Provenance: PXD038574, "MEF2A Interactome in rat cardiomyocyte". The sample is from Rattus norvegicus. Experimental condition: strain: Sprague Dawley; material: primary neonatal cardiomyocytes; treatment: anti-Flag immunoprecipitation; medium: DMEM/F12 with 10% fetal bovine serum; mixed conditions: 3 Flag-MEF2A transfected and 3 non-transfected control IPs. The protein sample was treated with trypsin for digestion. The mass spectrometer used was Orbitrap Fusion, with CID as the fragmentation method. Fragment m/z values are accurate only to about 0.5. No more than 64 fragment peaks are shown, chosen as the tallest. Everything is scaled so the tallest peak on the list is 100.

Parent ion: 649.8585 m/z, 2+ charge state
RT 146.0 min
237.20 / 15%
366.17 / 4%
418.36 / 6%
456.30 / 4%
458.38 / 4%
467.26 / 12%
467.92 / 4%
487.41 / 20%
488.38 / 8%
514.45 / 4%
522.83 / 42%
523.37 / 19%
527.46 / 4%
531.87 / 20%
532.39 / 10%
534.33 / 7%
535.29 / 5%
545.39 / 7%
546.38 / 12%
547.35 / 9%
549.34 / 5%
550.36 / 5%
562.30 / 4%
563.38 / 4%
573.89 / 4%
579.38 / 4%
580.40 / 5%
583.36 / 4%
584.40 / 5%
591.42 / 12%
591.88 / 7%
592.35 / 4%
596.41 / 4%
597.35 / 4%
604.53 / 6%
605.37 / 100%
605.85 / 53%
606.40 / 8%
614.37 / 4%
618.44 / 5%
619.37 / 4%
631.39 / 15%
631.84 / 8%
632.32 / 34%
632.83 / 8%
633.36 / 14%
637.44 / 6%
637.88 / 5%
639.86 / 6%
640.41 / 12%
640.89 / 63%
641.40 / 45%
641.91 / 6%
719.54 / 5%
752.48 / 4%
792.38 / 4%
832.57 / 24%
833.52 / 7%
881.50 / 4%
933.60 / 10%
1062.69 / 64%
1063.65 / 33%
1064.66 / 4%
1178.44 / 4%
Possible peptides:
  (itraq8)-LEATITEFA	99%
Molecular formula: C52[13C]7H95N12[15N]O19
Explained intensity: 32%
Bond coverage: 7 of 8
Measured neutral mass: 1297.702 Da
Stretches of unproven order: F8-A9
Peaks accounted for: {"y2+": 237.20, "y3+": 366.17, "y4+": 467.26, "y5+": 580.40, "y7+": 752.48, "y8+": 881.50, "b1+": 418.36, "b2+": 547.35, "b3+": 618.44, "b4+": 719.54, "b5+": 832.57, "b6+": 933.60, "b7+": 1062.69, "y5-H2O+": 562.30, "prec-H2O++": 640.89, "b5+ iso1": 833.52, "b7+ iso1": 1063.65}